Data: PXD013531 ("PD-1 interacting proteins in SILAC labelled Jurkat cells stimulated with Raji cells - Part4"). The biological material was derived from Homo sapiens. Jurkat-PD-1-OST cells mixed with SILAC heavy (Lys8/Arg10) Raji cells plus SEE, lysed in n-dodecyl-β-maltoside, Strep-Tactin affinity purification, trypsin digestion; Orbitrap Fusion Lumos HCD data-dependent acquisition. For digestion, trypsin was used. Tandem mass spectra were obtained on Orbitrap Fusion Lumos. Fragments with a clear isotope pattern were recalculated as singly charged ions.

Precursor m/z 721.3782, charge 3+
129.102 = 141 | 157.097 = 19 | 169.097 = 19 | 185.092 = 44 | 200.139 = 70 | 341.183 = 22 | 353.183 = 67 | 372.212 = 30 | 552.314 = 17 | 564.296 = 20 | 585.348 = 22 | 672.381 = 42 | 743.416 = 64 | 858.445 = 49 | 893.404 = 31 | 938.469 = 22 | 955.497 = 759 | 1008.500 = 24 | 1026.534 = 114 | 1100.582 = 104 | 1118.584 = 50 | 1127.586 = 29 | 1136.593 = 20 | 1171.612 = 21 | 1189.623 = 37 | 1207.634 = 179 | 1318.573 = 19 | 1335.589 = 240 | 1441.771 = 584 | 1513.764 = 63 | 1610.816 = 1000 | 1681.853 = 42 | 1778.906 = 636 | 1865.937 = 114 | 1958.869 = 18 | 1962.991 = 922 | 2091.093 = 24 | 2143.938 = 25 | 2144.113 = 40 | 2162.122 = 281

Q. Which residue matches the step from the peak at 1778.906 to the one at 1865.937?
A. Here the gap is 87.031, a match for serine (S) with its residue mass of 87.032.

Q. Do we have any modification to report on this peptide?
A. Negative.

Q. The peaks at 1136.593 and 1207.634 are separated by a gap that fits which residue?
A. The observed gap, 71.041, agrees with the residue mass of alanine (A), 71.037.

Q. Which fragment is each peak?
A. 157.097 (internal PS-CO), 169.097 (internal PA), 185.092 (internal PS), 200.139 (b2), 353.183 (internal PSPA), 372.212 (y7²⁺), 552.314 (b6), 564.296 (y11²⁺), 585.348 (y5), 672.381 (y6), 743.416 (y7), 858.445 (y8), 938.469 (y9-NH3), 955.497 (y9), 1026.534 (y10), 1118.584 (b12-H2O), 1127.586 (y11), 1136.593 (b12), 1189.623 (b13-H2O), 1207.634 (b13), 1513.764 (y15), 1610.816 (y16), 1681.853 (y17), 1778.906 (y18), 1865.937 (y19), 1962.991 (y20), 2091.093 (y21), 2162.122 (parent)

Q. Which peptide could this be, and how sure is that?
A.
1. AKPSPAPPSTTTAPDASGPQKR, probability 0.99

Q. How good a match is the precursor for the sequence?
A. That is an error of 0.0 ppm, since the calculated m/z is 721.3782.